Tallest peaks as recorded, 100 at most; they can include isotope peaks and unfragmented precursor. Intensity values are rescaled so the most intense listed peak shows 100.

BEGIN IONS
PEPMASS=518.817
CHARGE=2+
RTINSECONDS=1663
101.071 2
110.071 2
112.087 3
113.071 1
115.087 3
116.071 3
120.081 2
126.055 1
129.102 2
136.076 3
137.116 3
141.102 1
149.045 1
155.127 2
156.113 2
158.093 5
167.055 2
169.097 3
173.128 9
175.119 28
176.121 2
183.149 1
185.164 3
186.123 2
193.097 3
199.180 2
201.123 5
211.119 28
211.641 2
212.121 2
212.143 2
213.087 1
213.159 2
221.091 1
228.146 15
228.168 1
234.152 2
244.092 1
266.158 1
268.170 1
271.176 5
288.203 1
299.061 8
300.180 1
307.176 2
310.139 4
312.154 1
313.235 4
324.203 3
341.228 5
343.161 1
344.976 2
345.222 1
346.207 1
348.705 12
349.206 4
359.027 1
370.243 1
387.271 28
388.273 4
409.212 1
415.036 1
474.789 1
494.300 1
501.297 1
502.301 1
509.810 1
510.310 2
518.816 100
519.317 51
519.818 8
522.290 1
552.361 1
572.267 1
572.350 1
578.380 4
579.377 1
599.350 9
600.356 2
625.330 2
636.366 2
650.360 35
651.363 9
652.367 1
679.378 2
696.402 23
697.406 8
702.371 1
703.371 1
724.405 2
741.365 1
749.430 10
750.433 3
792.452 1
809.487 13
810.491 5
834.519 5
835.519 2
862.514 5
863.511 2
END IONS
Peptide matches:
#1 ARLPPDVLR (firm)
Molecular formula: C46H81N15O12
Share of listed intensity explained: 83%
Bonds covered: 7 of 8
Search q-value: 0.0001
Protein match: DNA-dependent protein kinase catalytic subunit (PRKDC, P78527)
Measured neutral mass: 1035.619 Da
Fragment assignments: 112.087 imm R-NH3; 158.093 y1-NH3; 175.119 y1; 176.121 y1 M+1; 185.164 int VL-CO; 211.119 b2-NH3; 212.121 b2-NH3 M+1; 213.087 int PD; 213.159 int VL; 228.146 b2; 268.170 b5^2+; 271.176 y2-NH3; 288.203 y2; 300.180 y5^2+; 310.139 int PPD; 312.154 int PDV; 313.235 a3; 324.203 b3-NH3; 341.228 b3; 348.705 y6^2+; 349.206 y6^2+ M+1; 370.243 y3-NH3; 387.271 y3; 388.273 y3 M+1; 474.789 y8-NH3^2+; 502.301 y4; 509.810 precursor-H2O^2+; 518.816 precursor^2+; 519.317 precursor^2+ M+1; 519.818 precursor^2+ M+2; 522.290 int PPDVL; 599.350 y5; 600.356 y5 M+1; 650.360 b6; 651.363 b6 M+1; 652.367 b6 M+2; 679.378 y6-NH3; 696.402 y6; 697.406 y6 M+1; 749.430 b7; 750.433 b7 M+1; 792.452 y7-NH3; 809.487 y7; 810.491 y7 M+1; 834.519 a8; 835.519 a8 M+1; 862.514 b8; 863.511 b8 M+1

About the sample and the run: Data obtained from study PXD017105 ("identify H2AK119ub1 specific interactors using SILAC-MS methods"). The sample was prepared from Homo sapiens. The sample: strain: HEK293T; material: nuclear extract pull-down; extract: mononucleosome pull-down, in-gel digest; bait: H2AK119ub1 mononucleosome and unmodified H2A mononucleosome mixed. Protein digestion was performed with trypsin. How were the spectra acquired? On Q Exactive, using HCD.